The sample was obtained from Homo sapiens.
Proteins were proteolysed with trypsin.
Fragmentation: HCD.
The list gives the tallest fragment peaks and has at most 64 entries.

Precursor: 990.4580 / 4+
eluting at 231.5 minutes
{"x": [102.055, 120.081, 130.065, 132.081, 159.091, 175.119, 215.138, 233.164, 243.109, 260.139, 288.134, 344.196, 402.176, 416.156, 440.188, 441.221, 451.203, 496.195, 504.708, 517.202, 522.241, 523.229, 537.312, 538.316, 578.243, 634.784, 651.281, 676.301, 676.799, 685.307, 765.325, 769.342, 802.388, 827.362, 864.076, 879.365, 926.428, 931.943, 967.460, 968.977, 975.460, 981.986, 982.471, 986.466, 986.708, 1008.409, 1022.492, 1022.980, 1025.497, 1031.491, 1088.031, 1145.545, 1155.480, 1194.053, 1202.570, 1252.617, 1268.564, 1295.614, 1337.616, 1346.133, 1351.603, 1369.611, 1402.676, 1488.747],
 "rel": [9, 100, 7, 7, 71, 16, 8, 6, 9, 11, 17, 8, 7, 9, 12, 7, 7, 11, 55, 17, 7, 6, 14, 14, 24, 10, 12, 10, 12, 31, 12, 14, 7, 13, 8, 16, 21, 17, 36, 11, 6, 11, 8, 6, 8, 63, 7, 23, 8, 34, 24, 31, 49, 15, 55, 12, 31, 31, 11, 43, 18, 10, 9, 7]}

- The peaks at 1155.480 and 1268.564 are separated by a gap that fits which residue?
  Observed 113.084, residue mass 113.084, matched to leucine or isoleucine (L/I).

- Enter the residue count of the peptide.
  Residue count: 33.

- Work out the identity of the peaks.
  [(120.08, "immonium F"), (159.09, "immonium W"), (1008.41, "b9"), (504.71, "b9(2+)"), (1202.57, "y20(2+)"), (1155.48, "b10"), (1346.13, "y22(2+)"), (967.46, "y16(2+)"), (1031.49, "y17(2+)"), (685.31, "b12(2+)"), (1145.55, "y19(2+)"), (1268.56, "b11"), (1295.61, "y21(2+)"), (578.24, "b10(2+)"), (1088.03, "y18(2+)"), (1022.98, "y17-17(2+)"), (926.43, "y7"), (1351.60, "b12-18"), (931.94, "y15(2+)"), (288.13, "internal TW"), (517.20, "internal TWND"), (879.37, "b8"), (175.12, "y1"), (1194.05, "y20-17(2+)"), (769.34, "b13-18(2+)"), (827.36, "y6"), (765.33, "b7"), (676.80, "b12-17(2+)"), (651.28, "b6"), (1252.62, "y10"), (440.19, "b8(2+)"), (1337.62, "y22-17(2+)"), (260.14, "internal TW-28"), (496.20, "b9-17(2+)"), (1369.61, "b12"), (676.30, "b12-18(2+)"), (634.78, "b11(2+)"), (416.16, "internal WND"), (1402.68, "y23(2+)"), (243.11, "b2"), (102.06, "immonium E"), (1025.50, "y8"), (215.14, "internal IT"), (864.08, "y21(3+)"), (522.24, "b5"), (451.20, "b4"), (402.18, "internal TWN"), (441.22, "y3"), (802.39, "y13(2+)"), (1022.49, "y17-18(2+)"), (1488.75, "y12")]

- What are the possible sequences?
  [+43.0058]-AQAHAENNEFITWNDIQAC[+57.0215]VDHVNLVVQEEHER (prob. 99%)